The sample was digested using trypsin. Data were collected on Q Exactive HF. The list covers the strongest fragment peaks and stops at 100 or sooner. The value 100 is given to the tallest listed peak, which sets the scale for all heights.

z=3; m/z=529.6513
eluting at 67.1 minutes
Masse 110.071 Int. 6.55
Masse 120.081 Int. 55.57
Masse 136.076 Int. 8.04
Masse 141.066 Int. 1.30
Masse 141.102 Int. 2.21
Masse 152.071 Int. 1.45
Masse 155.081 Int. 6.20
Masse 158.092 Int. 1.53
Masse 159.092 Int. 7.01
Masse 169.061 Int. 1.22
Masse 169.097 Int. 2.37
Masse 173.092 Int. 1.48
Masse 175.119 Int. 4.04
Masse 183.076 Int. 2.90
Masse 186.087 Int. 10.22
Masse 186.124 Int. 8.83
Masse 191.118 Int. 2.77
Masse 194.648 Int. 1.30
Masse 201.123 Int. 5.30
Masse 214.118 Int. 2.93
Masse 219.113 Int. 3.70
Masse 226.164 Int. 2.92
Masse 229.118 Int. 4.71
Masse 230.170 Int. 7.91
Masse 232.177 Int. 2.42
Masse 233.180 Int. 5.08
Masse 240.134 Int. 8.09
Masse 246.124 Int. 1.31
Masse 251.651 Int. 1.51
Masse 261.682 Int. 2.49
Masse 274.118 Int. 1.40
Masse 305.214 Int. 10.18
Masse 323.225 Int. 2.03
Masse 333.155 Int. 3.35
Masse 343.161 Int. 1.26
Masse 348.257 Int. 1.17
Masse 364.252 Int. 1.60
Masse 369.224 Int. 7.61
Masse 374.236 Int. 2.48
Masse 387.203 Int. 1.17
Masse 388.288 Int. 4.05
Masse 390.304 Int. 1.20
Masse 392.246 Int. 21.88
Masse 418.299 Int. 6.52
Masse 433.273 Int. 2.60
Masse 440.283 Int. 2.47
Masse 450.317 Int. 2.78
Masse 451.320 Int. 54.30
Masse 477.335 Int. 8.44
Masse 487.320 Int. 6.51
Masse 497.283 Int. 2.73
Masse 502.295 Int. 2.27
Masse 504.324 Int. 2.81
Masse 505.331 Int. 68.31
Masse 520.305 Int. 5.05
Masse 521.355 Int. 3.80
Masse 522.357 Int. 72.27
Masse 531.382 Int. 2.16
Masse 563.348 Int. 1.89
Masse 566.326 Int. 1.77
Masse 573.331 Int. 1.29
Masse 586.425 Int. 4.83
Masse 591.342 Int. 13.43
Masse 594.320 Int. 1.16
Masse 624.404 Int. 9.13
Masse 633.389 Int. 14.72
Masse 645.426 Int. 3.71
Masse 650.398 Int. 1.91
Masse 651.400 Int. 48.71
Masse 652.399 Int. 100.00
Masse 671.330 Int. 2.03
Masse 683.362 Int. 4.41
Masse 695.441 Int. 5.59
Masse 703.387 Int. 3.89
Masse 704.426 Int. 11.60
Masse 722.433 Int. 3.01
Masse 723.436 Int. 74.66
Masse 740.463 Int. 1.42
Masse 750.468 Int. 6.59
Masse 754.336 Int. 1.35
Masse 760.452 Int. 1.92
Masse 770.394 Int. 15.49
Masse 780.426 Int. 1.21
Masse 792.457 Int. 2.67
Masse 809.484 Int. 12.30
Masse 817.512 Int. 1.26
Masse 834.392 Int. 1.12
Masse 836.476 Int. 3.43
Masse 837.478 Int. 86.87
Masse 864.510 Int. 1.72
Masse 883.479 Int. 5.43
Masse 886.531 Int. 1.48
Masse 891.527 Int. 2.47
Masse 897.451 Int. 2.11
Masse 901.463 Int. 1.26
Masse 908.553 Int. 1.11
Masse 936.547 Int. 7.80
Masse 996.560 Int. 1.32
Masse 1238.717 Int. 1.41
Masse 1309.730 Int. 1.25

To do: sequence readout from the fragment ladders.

Precursor (3+) at m/z 529.6513: neutral mass 1585.932 Da.

From a start of water plus a proton (19.018), the y ions read from the C-terminal end:
y1 451.320: +432.302 = K(+304.21)
y2 522.357: +71.037 = A
y3 651.400: +129.043 = E
y4 750.468: +99.068 = V
y5 864.510: +114.042 = N
Delta (MH+ - last y): 722.43 = a stretch that the mass alone does not identify

b ions, from the N-terminus, starting at a proton (1.007):
b1 392.246: +391.239 = S with the terminal +304.21
b2 505.331: +113.085 = L/I
b3 652.399: +147.068 = F
b4 723.436: +71.037 = A
b5 837.478: +114.042 = N
b6 936.547: +99.069 = V
Taking water and the last b ion from MH+ leaves 632.38 = a stretch that the mass alone does not identify

The peptide (tmtpro)-SIFANVEAK(tmtpro) is the match, with a theoretical mass of 1585.932 Da. Telling L from I takes more than these masses.

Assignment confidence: 99%
Interpreted peaks: imm. F (120.081); int(AN-CO) (158.092); int(AN) (186.087); int(NV-CO) (186.124); int(FA-CO) (191.118); int(VE-CO) (201.123); int(NV) (214.118); int(FA) (219.113); y1(2+) (226.164); int(VE) (229.118); y2(2+) (261.682); whole tag (305.214); int(FAN) (333.155); int(NVE) (343.161); a1 (364.252); b1 (392.246); y1 (451.320); a2 (477.335); b2-H2O (487.320); b2 (505.331); y2 (522.357); a3 (624.404); y3-H2O (633.389); y3 (651.400); b3 (652.399); a4 (695.441); b4 (723.436); y4 (750.468); a5 (809.484); b5 (837.478); y5 (864.510); a6 (908.553); b6 (936.547)
Likely also present: (tmtpro)-QSALISWQPPR, charge 3, m/z 529.64; its peaks: y1 (175.119); y3 (369.224); y4 (497.283); b2 (520.305); b3 (591.342); y5 (683.362); b4 (704.426); y6 (770.394); b5 (817.512); y7 (883.479); y8 (996.560)